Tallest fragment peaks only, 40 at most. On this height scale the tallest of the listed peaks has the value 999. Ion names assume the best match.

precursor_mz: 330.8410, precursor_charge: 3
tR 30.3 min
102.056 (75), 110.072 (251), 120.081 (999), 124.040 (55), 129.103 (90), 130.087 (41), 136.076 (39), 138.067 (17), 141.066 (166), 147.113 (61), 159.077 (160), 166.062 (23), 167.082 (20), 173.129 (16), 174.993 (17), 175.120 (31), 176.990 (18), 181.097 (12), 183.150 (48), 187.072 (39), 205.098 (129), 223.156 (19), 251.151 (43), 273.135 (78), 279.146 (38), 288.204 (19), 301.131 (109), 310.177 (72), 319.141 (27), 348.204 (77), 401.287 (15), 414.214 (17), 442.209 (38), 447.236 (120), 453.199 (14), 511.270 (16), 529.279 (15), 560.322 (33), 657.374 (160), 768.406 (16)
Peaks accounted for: [(120.081, "immonium F"), (110.072, "immonium H"), (159.077, "internal-GE-CO"), (657.374, "y5"), (205.098, "b2"), (447.236, "y3"), (301.131, "internal-HY"), (129.103, "y1-H2O"), (273.135, "internal-HY-CO"), (348.204, "internal-PIH"), (102.056, "immonium E"), (310.177, "y2"), (147.113, "y1"), (251.151, "internal-IH"), (130.087, "y1-NH3"), (136.076, "immonium Y"), (187.072, "internal-GE"), (560.322, "y4"), (223.156, "internal-IH-CO"), (414.214, "internal-IHY"), (511.270, "internal-PIHY"), (768.406, "y6-H2O")]
Best hit: FGEPIHYK
Confidence: very strong, 98%
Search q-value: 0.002
Source protein: Glucose-6-phosphate isomerase (pgi, A0AA87TEM5)

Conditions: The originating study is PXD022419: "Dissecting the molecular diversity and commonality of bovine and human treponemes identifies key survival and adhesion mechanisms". Recorded for this sample: organism: Treponema sp. T19; material: cell pellet. Cleaved with trypsin. Spectra from Q Exactive.